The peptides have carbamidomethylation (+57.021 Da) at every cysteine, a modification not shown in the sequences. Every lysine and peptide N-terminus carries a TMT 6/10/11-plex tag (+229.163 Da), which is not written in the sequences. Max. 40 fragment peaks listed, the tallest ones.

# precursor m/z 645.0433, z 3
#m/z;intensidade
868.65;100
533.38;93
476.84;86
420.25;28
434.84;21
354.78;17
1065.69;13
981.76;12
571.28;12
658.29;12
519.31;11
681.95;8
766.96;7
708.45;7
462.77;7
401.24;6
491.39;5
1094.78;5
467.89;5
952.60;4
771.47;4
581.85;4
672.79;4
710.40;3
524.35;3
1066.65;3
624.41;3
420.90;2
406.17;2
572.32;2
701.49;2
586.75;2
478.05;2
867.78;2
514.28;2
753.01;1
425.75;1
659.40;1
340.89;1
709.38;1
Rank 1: ILDHMLLPISGIPER [0.99]
Modified residues: only the fixed ones
Explained intensity: 90%
Protein match: Uncharacterized protein (PAPYR_829, A0ABQ8UW42)
Protein positions: 66-80
Protein's organism: Paratrimastix pyriformis
Stretches of unproven order: I1-H4, S10-G11, P13-R15
Interpreted peaks: 354.78 is b4++; 401.24 is y3; 420.25 is b5++; 434.84 is y8++; 476.84 is b6++; 491.39 is y9++; 514.28 is y4; 524.35 is b7-H2O++; 533.38 is b7++; 571.28 is y5 or b3; 581.85 is b8++; 658.29 is y6; 659.40 is y6 iso1; 701.49 is b11-H2O++; 708.45 is b4; 709.38 is b4 iso1; 710.40 is b11++; 766.96 is b12++; 771.47 is y7; 868.65 is y8; 952.60 is b6; 981.76 is y9; 1065.69 is b7; 1066.65 is b7 iso1; 1094.78 is y10

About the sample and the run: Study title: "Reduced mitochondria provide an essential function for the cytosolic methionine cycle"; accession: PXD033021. Taxonomy: Paratrimastix pyriformis. Sample details: material: cells; tmt channels: differential centrifugation subcellular fractions (LOPIT). The peptides come from proteins digested with trypsin. How were the spectra acquired? On Orbitrap Fusion, using CID. Low-resolution MS/MS; allow 0.5 m/z on fragment masses.